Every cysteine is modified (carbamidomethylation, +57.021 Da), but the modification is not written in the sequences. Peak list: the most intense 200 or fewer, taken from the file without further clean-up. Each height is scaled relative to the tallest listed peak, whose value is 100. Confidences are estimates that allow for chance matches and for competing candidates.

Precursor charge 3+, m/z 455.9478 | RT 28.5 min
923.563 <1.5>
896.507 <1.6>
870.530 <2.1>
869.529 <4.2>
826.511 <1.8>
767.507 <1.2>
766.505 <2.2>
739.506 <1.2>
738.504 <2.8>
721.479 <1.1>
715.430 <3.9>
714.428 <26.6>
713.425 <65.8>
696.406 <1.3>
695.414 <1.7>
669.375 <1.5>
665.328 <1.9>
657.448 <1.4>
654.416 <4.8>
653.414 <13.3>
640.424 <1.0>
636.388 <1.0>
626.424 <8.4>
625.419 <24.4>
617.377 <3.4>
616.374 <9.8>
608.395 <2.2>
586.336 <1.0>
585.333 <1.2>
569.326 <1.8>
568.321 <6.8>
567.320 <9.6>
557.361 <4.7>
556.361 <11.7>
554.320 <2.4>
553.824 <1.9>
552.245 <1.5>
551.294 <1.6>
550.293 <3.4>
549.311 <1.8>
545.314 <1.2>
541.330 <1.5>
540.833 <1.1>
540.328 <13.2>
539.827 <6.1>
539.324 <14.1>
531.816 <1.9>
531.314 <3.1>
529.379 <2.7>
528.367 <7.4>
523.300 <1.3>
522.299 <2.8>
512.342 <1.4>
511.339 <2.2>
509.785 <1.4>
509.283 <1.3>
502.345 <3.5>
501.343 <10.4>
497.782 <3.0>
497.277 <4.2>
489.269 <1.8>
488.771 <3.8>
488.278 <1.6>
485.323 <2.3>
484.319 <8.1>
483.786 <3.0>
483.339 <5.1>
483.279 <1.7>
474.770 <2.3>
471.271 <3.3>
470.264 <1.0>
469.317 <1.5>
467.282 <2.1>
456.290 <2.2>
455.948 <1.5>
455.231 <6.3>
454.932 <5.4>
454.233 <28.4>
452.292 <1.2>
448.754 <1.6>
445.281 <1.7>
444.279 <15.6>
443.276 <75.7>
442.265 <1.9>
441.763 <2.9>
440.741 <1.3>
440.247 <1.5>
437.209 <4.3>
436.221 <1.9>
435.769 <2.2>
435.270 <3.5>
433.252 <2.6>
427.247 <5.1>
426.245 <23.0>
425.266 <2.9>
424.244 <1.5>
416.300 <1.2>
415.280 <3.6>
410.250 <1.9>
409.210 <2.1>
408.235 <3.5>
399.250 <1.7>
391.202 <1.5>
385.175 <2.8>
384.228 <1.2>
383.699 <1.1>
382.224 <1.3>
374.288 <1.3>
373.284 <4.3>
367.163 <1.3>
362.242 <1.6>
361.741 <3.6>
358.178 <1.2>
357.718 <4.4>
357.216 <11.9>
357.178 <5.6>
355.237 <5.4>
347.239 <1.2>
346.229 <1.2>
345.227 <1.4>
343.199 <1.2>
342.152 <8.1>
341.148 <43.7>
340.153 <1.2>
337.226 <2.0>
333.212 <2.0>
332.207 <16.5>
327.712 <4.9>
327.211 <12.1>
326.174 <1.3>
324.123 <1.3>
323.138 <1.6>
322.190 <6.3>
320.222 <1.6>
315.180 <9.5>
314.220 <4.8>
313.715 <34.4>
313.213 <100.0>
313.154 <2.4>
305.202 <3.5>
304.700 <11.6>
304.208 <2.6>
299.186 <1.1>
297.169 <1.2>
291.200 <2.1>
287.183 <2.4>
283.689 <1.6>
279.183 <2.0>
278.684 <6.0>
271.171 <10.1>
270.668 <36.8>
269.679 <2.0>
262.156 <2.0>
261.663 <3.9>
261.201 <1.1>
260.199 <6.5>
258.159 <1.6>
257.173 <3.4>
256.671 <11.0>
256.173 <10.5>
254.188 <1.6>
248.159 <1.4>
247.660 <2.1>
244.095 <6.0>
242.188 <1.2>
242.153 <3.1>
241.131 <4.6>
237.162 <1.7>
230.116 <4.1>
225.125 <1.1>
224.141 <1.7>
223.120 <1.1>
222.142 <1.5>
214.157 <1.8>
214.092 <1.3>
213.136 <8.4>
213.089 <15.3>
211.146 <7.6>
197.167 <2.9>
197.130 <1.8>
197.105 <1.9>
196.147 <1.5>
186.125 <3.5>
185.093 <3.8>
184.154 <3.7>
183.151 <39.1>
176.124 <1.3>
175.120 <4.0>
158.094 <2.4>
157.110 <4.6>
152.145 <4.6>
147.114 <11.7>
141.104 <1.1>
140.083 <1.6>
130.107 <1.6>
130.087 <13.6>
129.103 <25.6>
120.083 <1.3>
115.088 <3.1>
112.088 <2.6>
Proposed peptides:
1. RTGKPIPDQLLK (99%)
Calculated monoisotopic mass: 1364.8140 Da; Intensity explained: 53%; Bond coverage: 10 of 11; Source protein: 3-hydroxyanthranilate 3,4-dioxygenase (HAAO, P46952); Protein positions: 155-166; Neutral mass: 1364.822 Da; Stretches of unproven order: R1-T2
Peak labels:
112.088,imm. R-NH3
129.103,y(1)-H2O
130.087,y(1)-NH3
130.107,y(1)-H2O M+1
147.114,y(1)
158.094,b(3)++
213.136,b(4)-H2O++
222.142,b(4)++
241.131,b(2)-NH3
242.188,y(2)-H2O
258.159,b(2)
260.199,y(2)
261.201,y(2) M+1
261.663,b(5)-H2O++
262.156,b(5)-NH3++
270.668,b(5)++
271.171,b(5)++ M+1
287.183,a(3)
297.169,b(3)-H2O
315.180,b(3)
326.174,int(IPD)
327.211,b(6)++
327.712,b(6)++ M+1
341.148,int(PDQ)
342.152,int(PDQ) M+1
355.237,int(QLL)
357.178,int(DQL)
357.216,y(6)++
357.718,y(6)++ M+1
358.178,int(DQL) M+1
373.284,y(3)
374.288,y(3) M+1
384.228,int(TGKP)
415.280,a(4)
424.244,b(8)-H2O++
425.266,b(4)-H2O
426.245,b(4)-NH3
427.247,b(4)-NH3 M+1
433.252,b(8)++
443.276,b(4)
444.279,b(4) M+1
445.281,b(4) M+2
454.233,int(IPDQ)
455.948,parent+++
470.264,int(DQLL)
484.319,y(4)-NH3
485.323,y(4)-NH3 M+1
488.278,b(9)-H2O++
488.771,b(9)-NH3++
489.269,b(9)-NH3++ M+1
497.277,b(9)++
497.782,b(9)++ M+1
501.343,y(4)
502.345,y(4) M+1
545.314,b(10)-NH3++
553.824,b(10)++
567.320,int(PDQLL)
568.321,int(PDQLL) M+1
569.326,int(PDQLL) M+2
616.374,y(5)
617.377,y(5) M+1
625.419,a(6)
626.424,a(6) M+1
636.388,b(6)-NH3
653.414,b(6)
654.416,b(6) M+1
695.414,y(6)-H2O
713.425,y(6)
714.428,y(6) M+1
715.430,y(6) M+2
826.511,y(7)
923.563,y(8)

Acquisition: Derived from Homo sapiens. Ion dissociation was performed by HCD.